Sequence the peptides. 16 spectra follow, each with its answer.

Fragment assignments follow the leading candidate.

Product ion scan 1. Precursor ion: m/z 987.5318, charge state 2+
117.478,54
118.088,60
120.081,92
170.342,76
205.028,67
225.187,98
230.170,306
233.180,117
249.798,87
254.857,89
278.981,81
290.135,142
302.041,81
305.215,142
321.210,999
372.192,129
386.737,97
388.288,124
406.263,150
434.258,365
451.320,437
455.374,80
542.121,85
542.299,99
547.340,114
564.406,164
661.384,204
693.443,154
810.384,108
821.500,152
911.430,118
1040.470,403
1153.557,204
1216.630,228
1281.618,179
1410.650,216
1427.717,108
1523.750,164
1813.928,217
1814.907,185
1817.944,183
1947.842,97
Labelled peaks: 305.215 (tag ion), 406.263 (a1), 434.258 (b1), 451.320 (y1), 547.340 (b2), 564.406 (y2), 661.384 (b3), 693.443 (y3), 810.384 (b4), 821.500 (y4), 911.430 (b5), 1040.470 (b6), 1153.557 (b7), 1281.618 (b8), 1410.650 (b9), 1427.717 (y9), 1523.750 (b10)
Possible peptides:
  [+304.2071]-ELNC[+45.9877]TELQELK[+304.2071] [90%]
Measured neutral mass: 1973.049 Da

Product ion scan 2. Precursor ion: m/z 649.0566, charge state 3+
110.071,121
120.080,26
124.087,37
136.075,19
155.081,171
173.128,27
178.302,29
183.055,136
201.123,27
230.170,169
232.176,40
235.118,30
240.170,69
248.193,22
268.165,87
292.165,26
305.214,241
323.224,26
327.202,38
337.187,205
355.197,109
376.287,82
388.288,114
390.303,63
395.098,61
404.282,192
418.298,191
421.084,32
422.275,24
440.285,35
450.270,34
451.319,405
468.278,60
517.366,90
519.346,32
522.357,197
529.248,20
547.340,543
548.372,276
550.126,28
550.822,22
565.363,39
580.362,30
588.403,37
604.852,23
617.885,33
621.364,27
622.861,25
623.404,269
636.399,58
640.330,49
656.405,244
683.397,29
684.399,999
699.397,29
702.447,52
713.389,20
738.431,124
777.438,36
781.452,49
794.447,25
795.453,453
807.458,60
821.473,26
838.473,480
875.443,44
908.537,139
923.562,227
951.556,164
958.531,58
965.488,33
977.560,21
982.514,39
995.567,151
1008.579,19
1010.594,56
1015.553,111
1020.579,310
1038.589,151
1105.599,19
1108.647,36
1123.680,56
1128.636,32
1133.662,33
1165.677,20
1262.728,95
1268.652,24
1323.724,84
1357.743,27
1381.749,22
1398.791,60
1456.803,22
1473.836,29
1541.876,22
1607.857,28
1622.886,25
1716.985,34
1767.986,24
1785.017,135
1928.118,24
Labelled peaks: 305.214 (tag ion), 376.287 (a1), 404.282 (b1), 451.319 (y1), 517.366 (b2), 548.372 (y2), 588.403 (b3), 699.397 (b7(2+)), 702.447 (b4), 965.488 (b6), 1541.876 (y8)
Possible peptides:
  [+304.2071]-VIANC[+45.9877]NK[+304.2071]PK[+304.2071] [90%]
Measured neutral mass: 1944.148 Da

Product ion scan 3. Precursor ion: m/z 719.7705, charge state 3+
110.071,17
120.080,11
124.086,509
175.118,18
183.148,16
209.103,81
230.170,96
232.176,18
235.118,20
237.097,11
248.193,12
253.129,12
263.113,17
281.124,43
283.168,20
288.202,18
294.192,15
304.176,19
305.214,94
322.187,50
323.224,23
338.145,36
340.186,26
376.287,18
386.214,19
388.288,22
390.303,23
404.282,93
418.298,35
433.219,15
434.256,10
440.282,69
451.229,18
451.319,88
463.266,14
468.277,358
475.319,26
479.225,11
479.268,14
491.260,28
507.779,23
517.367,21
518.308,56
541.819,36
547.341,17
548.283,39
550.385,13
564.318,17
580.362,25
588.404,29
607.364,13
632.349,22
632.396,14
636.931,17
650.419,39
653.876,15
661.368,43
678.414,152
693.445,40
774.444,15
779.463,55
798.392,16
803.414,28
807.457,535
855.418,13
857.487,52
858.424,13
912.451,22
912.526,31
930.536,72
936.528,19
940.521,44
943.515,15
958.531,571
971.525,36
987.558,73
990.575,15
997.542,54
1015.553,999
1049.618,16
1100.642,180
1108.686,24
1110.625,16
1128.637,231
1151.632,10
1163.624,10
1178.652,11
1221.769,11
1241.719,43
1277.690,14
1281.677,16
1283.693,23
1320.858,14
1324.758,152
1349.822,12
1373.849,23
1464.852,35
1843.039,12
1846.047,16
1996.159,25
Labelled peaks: 305.214 (tag ion), 390.303 (a1), 418.298 (b1), 451.319 (y1), 547.341 (b2), 580.362 (y2), 693.445 (y3), 936.528 (y5), 1049.618 (y6), 1108.686 (b4), 1178.652 (y7), 1221.769 (b5), 1349.822 (b6), 1464.852 (b7)
Possible peptides:
  [TMTpro]-LEK[TMTpro]EIQDLEK[TMTpro] [90%]
Elemental formula: C78[13C]21H168N16[15N]6O29
Explained intensity: 7%
Measured neutral mass: 2156.290 Da

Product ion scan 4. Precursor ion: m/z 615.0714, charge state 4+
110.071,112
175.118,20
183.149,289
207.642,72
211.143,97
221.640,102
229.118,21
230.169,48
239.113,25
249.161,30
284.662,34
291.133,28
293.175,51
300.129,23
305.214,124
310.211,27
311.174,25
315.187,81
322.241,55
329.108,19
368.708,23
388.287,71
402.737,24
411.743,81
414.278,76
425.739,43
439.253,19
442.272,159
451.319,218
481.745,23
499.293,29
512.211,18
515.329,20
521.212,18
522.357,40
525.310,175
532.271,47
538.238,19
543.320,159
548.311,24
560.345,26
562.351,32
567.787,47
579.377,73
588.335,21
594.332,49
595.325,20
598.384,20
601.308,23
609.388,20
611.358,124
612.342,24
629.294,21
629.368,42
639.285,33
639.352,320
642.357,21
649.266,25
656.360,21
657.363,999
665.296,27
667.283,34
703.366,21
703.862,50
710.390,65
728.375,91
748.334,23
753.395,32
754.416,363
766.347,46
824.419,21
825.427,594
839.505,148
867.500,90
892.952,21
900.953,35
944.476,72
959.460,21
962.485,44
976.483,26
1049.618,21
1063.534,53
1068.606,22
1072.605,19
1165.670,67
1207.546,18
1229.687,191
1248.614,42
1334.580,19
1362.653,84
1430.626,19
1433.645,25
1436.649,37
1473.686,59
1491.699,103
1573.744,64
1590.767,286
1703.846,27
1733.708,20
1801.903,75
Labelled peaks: 110.071 (H immonium), 183.149 (PI-CO internal), 211.143 (PI internal), 221.640 (b1(2+)), 229.118 (VE internal), 239.113 (TH internal), 300.129 (NGQ internal), 305.214 (tag ion), 310.211 (PIV internal), 368.708 (b4-H2O(2+)), 414.278 (a1), 425.739 (b5-NH3(2+)), 439.253 (PIVE internal), 442.272 (b1), 451.319 (y1), 481.745 (y5(2+)), 515.329 (a2), 525.310 (b2-H2O), 532.271 (y6(2+)), 543.320 (b2), 548.311 (b7(2+)), 562.351 (y2-NH3), 579.377 (y2), 629.368 (a3), 639.352 (b3-H2O), 657.363 (b3), 728.375 (y3), 754.416 (b4), 825.427 (y4), 839.505 (a5), 867.500 (b5), 900.953 (y13(2+)), 962.485 (y5), 1063.534 (y6), 1248.614 (y8), 1362.653 (y9), 1473.686 (y10-H2O), 1491.699 (y10), 1573.744 (y11-NH3), 1590.767 (y11), 1703.846 (y12)
Possible peptides:
  [+304.2071]-HTNPIVENGQTHPC[+45.9877]QK[+304.2071] [90%]
Measured neutral mass: 2456.256 Da

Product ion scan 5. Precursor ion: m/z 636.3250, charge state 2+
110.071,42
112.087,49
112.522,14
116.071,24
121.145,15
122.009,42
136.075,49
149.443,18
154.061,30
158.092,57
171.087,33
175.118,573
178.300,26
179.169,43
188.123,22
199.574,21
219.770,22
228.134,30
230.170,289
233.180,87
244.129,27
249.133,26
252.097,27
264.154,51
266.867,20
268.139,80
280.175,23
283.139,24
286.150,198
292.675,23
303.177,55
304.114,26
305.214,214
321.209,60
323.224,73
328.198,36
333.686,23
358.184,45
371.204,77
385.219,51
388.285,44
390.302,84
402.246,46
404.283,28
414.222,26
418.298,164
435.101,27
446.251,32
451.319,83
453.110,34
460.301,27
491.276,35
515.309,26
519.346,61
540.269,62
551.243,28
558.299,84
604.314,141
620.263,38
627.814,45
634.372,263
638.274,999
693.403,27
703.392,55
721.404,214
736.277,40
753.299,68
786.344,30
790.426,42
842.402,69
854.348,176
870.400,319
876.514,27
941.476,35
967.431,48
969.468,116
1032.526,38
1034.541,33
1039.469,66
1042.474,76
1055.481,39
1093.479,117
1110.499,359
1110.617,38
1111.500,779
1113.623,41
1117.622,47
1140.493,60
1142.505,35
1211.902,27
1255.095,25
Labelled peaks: 112.087 (R-NH3 immonium), 158.092 (y1-NH3), 175.118 (y1), 228.134 (VQ internal), 286.150 (y2-NH3), 303.177 (y2), 304.114 (TDS internal), 305.214 (tag ion), 385.219 (y3-NH3), 390.302 (a1), 402.246 (y3), 418.298 (b1), 453.110 (TDSC[+45.9877] internal), 519.346 (b2), 551.243 (y4), 620.263 (y5-H2O), 627.814 (precursor-NH3(2+)), 634.372 (b3), 638.274 (y5), 703.392 (b4-H2O), 721.404 (b4), 736.277 (y6-NH3), 753.299 (y6), 842.402 (a5), 854.348 (y7), 870.400 (b5), 941.476 (a6), 969.468 (b6)
Possible peptides:
  [+304.2071]-LTDSC[+45.9877]VQR [90%]
Measured neutral mass: 1270.635 Da

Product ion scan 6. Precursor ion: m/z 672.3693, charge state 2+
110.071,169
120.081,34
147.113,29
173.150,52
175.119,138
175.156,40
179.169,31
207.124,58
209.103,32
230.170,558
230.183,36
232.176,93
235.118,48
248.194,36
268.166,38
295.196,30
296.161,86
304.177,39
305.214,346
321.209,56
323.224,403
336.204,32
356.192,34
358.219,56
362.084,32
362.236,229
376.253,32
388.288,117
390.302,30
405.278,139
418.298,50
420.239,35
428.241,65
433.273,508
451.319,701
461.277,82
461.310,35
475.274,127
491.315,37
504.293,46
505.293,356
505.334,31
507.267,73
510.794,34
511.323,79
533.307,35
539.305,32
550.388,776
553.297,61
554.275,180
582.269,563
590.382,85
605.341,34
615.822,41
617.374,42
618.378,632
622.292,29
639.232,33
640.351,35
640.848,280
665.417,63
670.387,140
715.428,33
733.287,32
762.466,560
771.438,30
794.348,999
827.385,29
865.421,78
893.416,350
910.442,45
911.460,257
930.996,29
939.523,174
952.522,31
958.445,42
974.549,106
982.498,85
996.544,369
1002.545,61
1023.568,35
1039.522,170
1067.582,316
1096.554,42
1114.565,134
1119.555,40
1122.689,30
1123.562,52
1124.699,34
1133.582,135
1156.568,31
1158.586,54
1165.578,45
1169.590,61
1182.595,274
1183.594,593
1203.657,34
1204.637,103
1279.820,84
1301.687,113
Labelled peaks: 305.214 (tag ion), 362.084 (C[+45.9877]PD internal), 362.236 (b1), 405.278 (a2), 433.273 (b2), 451.319 (y1), 550.388 (y2), 554.275 (a3), 582.269 (b3), 665.417 (y3), 762.466 (y4), 794.348 (b5), 865.421 (a6), 893.416 (b6), 911.460 (y5), 982.498 (y6)
Possible peptides:
  [+304.2071]-GAC[+45.9877]PDVK[+304.2071] [90%]
Measured neutral mass: 1342.724 Da

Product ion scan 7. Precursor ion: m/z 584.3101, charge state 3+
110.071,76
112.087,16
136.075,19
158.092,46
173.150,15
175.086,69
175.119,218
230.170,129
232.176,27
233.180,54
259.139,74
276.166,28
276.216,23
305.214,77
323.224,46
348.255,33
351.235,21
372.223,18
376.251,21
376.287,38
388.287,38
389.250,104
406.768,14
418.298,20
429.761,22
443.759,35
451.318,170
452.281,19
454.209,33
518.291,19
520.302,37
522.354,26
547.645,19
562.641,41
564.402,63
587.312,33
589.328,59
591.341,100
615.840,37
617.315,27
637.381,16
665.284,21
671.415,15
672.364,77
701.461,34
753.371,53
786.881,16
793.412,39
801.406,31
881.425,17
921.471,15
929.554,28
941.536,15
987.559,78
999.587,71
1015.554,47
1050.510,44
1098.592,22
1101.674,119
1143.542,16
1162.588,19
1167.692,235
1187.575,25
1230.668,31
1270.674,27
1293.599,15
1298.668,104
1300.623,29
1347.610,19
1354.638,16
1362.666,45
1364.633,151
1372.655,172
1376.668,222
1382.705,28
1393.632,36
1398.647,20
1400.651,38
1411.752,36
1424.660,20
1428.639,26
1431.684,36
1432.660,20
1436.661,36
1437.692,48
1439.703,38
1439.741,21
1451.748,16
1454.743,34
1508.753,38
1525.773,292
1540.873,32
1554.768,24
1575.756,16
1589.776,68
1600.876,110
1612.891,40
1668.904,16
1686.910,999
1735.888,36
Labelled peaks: 112.087 (R-NH3 immonium), 158.092 (y1-NH3), 175.119 (y1), 259.139 (y2-NH3), 276.166 (y2), 305.214 (tag ion), 372.223 (y3-NH3), 389.250 (y3), 443.759 (b2(2+)), 454.209 (b1), 518.291 (y4), 589.328 (y5), 617.315 (b5(2+)), 672.364 (y6-CH4SO), 801.406 (y7-CH4SO), 987.559 (a3), 1015.554 (b3), 1098.592 (b4-CH4SO), 1162.588 (b4), 1298.668 (b6-CH4SO), 1362.666 (b6), 1411.752 (b7-CH4SO)
Possible peptides:
  [+304.2071]-C[+45.9877]K[+304.2071]EM[+15.9949]AELTR [90%]
Measured neutral mass: 1749.908 Da

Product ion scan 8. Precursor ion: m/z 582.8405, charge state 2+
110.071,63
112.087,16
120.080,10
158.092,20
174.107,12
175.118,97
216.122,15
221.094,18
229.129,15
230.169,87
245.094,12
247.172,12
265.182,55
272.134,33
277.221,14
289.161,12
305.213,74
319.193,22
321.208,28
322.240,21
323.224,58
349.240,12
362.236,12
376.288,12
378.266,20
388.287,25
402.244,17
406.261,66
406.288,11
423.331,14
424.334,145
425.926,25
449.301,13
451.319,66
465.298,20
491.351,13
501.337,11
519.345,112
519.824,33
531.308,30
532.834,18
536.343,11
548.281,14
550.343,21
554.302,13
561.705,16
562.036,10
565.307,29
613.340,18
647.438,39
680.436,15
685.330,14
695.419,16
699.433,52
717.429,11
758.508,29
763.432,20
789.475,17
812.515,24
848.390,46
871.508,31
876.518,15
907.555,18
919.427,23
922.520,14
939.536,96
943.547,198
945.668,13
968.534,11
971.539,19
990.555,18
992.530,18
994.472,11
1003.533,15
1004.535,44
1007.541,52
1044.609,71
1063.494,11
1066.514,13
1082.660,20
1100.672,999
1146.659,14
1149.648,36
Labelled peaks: 112.087 (R-NH3 immonium), 158.092 (y1-NH3), 175.118 (y1), 272.134 (y2-NH3), 289.161 (y2), 305.213 (tag ion), 378.266 (a1), 402.244 (y3), 406.261 (b1), 491.351 (a2), 501.337 (b2-H2O), 519.345 (b2), 695.419 (y6-CH4SO), 699.433 (b4-CH4SO), 763.432 (b4), 812.515 (b5-CH4SO), 876.518 (b5), 990.555 (b6)
Possible peptides:
  [TMTpro]-TLPM[Oxidation]INR [90%]
Elemental formula: C44[13C]7H90N12[15N]2O14S
Explained intensity: 18%
Measured neutral mass: 1163.666 Da

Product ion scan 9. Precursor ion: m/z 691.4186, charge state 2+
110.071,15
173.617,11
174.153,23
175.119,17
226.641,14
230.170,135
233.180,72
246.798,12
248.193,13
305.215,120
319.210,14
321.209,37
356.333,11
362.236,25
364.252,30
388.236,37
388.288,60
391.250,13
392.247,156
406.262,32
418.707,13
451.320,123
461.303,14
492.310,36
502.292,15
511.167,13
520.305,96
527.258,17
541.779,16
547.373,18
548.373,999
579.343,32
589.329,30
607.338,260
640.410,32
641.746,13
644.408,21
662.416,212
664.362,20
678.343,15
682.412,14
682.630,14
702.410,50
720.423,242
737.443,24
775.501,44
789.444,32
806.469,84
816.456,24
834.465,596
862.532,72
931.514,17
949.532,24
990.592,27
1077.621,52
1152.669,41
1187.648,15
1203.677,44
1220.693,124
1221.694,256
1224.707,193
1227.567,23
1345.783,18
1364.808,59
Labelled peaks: 305.215 (tag ion), 364.252 (a1), 392.247 (b1), 451.320 (y1), 492.310 (a2), 502.292 (b2-H2O), 520.305 (b2), 548.373 (y2), 579.343 (a3), 589.329 (b3-H2O), 607.338 (b3), 644.408 (y3-H2O), 662.416 (y3), 682.412 (precursor-H2O(2+)), 702.410 (b4-H2O), 720.423 (b4), 775.501 (y4), 806.469 (a5), 816.456 (b5-H2O), 834.465 (b5), 862.532 (y5), 931.514 (b6), 990.592 (y6)
Possible peptides:
  [TMTpro]-SQSLNPK[TMTpro] [99%]
Elemental formula: C48[13C]14H106N12[15N]4O18
Explained intensity: 67%
Measured neutral mass: 1380.823 Da

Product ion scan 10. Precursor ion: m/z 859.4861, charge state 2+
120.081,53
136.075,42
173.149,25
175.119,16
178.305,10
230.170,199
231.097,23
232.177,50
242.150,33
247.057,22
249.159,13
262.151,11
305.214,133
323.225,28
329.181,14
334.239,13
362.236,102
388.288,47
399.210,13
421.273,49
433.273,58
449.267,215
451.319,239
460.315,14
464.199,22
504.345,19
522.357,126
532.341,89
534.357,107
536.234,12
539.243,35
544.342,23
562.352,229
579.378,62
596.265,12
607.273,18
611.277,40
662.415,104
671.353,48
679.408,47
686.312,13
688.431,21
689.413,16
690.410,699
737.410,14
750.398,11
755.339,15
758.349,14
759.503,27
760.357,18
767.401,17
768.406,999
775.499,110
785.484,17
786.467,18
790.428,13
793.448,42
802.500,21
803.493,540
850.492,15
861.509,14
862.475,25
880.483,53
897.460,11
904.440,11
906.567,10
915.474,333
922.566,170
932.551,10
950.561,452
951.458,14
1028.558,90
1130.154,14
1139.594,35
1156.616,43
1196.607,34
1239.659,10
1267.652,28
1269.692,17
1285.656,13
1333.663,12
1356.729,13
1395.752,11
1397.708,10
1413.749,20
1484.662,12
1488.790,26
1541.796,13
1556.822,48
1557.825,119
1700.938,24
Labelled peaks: 120.081 (F immonium), 242.150 (LQ internal), 247.057 (PC[+45.9877] internal), 305.214 (tag ion), 329.181 (SLQ internal), 334.239 (a1), 362.236 (b1), 421.273 (a2), 449.267 (b2), 451.319 (y1), 504.345 (y2-H2O), 522.357 (y2), 534.357 (a3), 544.342 (b3-H2O), 562.352 (b3), 662.415 (a4), 671.353 (y3), 690.410 (b4), 750.398 (y4-H2O), 768.406 (y4), 775.499 (a5), 785.484 (b5-H2O), 786.467 (b5-NH3), 803.493 (b5), 915.474 (y5), 922.566 (a6), 932.551 (b6-H2O), 950.561 (b6), 1028.558 (y6), 1139.594 (y7-NH3), 1156.616 (y7), 1196.607 (b8), 1239.659 (a9), 1267.652 (b9), 1269.692 (y8), 1356.729 (y9)
Possible peptides:
  [+304.2071]-GSLQLFPC[+45.9877]AK[+304.2071] [90%]
Measured neutral mass: 1716.958 Da

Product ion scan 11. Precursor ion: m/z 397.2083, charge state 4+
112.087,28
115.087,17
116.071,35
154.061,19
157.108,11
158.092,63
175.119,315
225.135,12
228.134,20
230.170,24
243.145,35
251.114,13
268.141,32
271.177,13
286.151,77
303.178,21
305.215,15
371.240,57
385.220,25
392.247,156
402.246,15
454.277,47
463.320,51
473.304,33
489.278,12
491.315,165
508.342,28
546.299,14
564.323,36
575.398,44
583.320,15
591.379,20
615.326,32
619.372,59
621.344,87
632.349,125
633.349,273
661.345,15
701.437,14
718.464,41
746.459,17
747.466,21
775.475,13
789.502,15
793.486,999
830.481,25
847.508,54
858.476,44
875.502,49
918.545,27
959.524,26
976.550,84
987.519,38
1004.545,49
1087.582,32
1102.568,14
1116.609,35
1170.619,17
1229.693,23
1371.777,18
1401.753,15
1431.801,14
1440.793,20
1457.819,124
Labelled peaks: 112.087 (R-NH3 immonium), 157.108 (y1-H2O), 158.092 (y1-NH3), 175.119 (y1), 271.177 (y2-NH3), 305.215 (tag ion), 371.240 (y3-CH4SO), 718.464 (a3), 746.459 (b3), 847.508 (a4), 858.476 (b4-NH3), 875.502 (b4), 976.550 (a5), 987.519 (b5-NH3), 1004.545 (b5), 1087.582 (b6-CH4SO)
Possible peptides:
  [TMTpro]-RREEEM[Oxidation]M[Oxidation]IR [98%]
Elemental formula: C57[13C]7H113N19[15N]2O21S2
Explained intensity: 23%
Measured neutral mass: 1584.804 Da

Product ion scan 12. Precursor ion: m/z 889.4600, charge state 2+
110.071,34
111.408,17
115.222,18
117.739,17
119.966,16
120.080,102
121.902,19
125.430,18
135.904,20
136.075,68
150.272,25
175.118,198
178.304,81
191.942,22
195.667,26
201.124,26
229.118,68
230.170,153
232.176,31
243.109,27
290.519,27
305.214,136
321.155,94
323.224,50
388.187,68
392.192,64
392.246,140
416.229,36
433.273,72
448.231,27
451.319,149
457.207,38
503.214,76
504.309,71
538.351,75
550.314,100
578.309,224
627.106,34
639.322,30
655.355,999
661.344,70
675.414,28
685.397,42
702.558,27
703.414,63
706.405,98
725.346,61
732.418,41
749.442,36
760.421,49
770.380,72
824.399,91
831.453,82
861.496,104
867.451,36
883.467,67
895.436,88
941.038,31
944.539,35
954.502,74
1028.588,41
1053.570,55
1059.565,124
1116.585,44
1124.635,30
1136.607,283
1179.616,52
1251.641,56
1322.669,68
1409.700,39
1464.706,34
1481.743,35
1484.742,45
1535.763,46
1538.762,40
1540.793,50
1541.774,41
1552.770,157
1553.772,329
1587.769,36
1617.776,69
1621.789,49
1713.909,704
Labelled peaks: 120.080 (F immonium), 136.075 (Y immonium), 175.118 (y1), 305.214 (tag ion), 321.155 (y2-NH3), 392.246 (b1), 550.314 (a3), 578.309 (b3), 655.355 (y5), 661.344 (b4-CH4SO), 725.346 (b4), 770.380 (y6), 831.453 (b6-CH4SO), 883.467 (y7), 944.539 (b7-CH4SO), 954.502 (y8), 1053.570 (y9), 1059.565 (b8-CH4SO), 1116.585 (b9-CH4SO), 1136.607 (y10-CH4SO), 1251.641 (y11-CH4SO), 1322.669 (y12-CH4SO)
Possible peptides:
  [TMTpro]-SADM[Oxidation]VALDGFLYR [99%]
Elemental formula: C73[13C]7H125N17[15N]2O24S
Explained intensity: 44%
Measured neutral mass: 1776.905 Da

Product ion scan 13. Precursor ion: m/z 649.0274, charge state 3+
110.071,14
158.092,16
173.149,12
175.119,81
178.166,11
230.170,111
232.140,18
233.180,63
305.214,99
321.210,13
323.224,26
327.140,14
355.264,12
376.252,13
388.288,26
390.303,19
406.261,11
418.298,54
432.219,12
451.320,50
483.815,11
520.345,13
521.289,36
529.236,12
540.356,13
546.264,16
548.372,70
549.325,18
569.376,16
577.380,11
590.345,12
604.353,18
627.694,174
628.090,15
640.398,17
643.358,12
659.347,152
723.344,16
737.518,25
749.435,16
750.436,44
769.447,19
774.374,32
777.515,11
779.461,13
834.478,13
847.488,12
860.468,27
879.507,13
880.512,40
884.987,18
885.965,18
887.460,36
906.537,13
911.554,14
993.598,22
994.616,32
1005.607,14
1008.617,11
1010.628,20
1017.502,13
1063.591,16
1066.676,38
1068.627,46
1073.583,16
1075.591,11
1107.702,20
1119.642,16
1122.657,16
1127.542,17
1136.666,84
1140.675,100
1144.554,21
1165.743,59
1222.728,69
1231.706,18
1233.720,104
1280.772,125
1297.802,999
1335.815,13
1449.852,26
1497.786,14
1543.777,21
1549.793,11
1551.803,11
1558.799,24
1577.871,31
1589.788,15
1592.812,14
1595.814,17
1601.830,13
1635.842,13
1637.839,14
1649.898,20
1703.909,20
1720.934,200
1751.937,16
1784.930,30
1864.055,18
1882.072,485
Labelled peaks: 158.092 (y1-NH3), 175.119 (y1), 305.214 (tag ion), 432.219 (y4-CH4SO), 546.264 (y5-CH4SO), 627.694 (precursor-CH4SO(3+)), 659.347 (y6-CH4SO), 723.344 (y6), 737.518 (b1), 774.374 (y7-CH4SO), 887.460 (y8-CH4SO), 994.616 (b3), 1107.702 (b4), 1144.554 (y10-CH4SO), 1222.728 (b5), 1335.815 (b6), 1449.852 (b7)
Possible peptides:
  [TMTpro]-K[TMTpro]QELDLNSSM[Oxidation]R [90%]
Elemental formula: C69[13C]14H143N19[15N]4O27S
Explained intensity: 18%
Measured neutral mass: 1944.060 Da

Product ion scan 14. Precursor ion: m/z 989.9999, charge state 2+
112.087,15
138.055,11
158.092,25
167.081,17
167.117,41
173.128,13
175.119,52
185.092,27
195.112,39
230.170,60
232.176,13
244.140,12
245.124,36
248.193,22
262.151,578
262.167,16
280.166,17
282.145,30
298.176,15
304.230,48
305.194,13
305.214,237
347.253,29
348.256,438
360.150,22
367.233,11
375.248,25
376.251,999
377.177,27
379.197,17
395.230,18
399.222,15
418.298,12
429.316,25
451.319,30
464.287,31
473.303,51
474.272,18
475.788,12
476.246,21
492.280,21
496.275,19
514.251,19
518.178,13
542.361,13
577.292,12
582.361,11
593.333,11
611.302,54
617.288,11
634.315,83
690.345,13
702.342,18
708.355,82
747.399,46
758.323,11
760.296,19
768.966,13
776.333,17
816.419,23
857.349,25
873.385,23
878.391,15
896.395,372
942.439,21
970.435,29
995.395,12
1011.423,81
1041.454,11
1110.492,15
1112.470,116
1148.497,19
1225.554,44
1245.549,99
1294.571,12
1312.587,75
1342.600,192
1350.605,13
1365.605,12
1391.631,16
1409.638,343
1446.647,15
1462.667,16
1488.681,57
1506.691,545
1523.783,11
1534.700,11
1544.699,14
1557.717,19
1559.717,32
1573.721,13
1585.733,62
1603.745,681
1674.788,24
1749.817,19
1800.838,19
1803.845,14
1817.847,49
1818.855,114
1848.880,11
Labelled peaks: 112.087 (R-NH3 immonium), 158.092 (y1-NH3), 167.081 (PS-H2O internal), 167.117 (PP-CO internal), 175.119 (y1), 185.092 (PS internal), 195.112 (PP internal), 244.140 (y2-H2O), 245.124 (y2-NH3), 262.151 (y2), 280.166 (PSL-H2O internal), 282.145 (PPS internal), 298.176 (PSL internal), 305.214 (tag ion), 348.256 (a1), 360.150 (y3-NH3), 376.251 (b1), 377.177 (y3), 379.197 (PPPS internal), 395.230 (PPSL internal), 399.222 (PSLT internal), 473.303 (b2), 476.246 (y4), 492.280 (PPPSL internal), 496.275 (PPSLT internal), 514.251 (PSLTD internal), 542.361 (a3), 577.292 (y5), 593.333 (PPPSLT internal), 611.302 (PPSLTD internal), 617.288 (y6-NH3), 634.315 (y6), 747.399 (y7), 878.391 (y8-H2O), 896.395 (y8), 1011.423 (y9), 1112.470 (y10), 1225.554 (y11), 1294.571 (y12-H2O), 1312.587 (y12), 1391.631 (y13-H2O), 1409.638 (y13), 1488.681 (y14-H2O), 1506.691 (y14), 1585.733 (y15-H2O), 1603.745 (y15)
Possible peptides:
  [+304.2071]-APPPSLTDC[+45.9877]IGTVDSR [90%]
Measured neutral mass: 1977.985 Da

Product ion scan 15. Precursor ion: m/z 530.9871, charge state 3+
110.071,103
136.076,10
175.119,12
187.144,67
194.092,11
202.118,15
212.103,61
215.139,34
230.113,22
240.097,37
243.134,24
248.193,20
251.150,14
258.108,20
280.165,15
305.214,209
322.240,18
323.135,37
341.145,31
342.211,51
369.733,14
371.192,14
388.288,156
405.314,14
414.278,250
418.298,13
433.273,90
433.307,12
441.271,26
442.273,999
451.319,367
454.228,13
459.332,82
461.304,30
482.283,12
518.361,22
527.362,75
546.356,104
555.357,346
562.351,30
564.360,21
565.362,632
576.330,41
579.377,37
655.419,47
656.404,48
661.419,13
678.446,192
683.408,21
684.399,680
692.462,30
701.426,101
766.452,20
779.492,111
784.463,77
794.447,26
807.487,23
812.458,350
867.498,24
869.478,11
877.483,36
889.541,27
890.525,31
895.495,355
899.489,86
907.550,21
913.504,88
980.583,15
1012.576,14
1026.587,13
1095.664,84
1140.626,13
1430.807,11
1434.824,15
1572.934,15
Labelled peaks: 110.071 (H immonium), 305.214 (tag ion), 342.211 (b3(2+)), 433.273 (b1), 433.307 (y1-H2O), 451.319 (y1), 518.361 (a2), 546.356 (b2), 562.351 (y2-NH3), 579.377 (y2), 655.419 (a3), 692.462 (y3), 766.452 (b4-H2O), 784.463 (b4), 807.487 (y4), 890.525 (y5-H2O), 899.489 (b5), 1012.576 (b6), 1140.626 (b7)
Possible peptides:
  [TMTpro]-QLHTDLQK[TMTpro] [99%]
Elemental formula: C58[13C]14H121N15[15N]4O20
Explained intensity: 20%
Measured neutral mass: 1589.939 Da

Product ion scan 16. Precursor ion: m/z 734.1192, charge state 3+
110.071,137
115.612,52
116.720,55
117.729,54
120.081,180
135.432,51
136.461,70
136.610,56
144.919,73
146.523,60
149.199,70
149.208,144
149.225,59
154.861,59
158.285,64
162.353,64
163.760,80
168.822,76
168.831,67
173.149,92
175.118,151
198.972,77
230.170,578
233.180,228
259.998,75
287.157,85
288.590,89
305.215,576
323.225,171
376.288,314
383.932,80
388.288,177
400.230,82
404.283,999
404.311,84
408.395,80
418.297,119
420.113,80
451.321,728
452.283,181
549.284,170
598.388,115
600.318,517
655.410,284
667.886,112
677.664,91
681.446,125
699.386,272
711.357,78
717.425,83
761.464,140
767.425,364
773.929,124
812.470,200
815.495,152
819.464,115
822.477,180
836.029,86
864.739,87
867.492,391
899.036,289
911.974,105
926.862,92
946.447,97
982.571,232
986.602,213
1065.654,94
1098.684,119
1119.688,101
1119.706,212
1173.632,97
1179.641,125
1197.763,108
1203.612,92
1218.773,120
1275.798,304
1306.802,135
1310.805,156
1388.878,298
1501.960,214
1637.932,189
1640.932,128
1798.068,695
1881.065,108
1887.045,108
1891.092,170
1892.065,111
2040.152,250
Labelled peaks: 305.215 (tag ion), 376.288 (a1), 404.283 (b1), 451.321 (y1), 600.318 (y2), 699.386 (y3), 812.470 (y4), 815.495 (PK[+304.2071]GEV internal), 899.036 (y11(2+)), 982.571 (y6), 1119.706 (b5), 1218.773 (b6), 1275.798 (b7), 1388.878 (b8), 1501.960 (b9)
Possible peptides:
  [+304.2071]-VPK[+304.2071]GEVGLLVC[+45.9877]K[+304.2071] [90%]
Measured neutral mass: 2199.336 Da

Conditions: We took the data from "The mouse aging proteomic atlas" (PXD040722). This one is from Mus musculus. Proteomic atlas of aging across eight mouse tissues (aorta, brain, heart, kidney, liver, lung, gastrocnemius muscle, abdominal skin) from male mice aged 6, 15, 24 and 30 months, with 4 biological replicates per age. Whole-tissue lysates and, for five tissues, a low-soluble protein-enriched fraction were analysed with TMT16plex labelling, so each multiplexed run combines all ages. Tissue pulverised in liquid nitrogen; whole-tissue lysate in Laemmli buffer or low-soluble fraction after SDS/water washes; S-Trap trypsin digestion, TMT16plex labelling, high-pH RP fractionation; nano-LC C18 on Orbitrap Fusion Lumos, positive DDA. Digestion was done with trypsin. Note that the instrument was Orbitrap Fusion Lumos.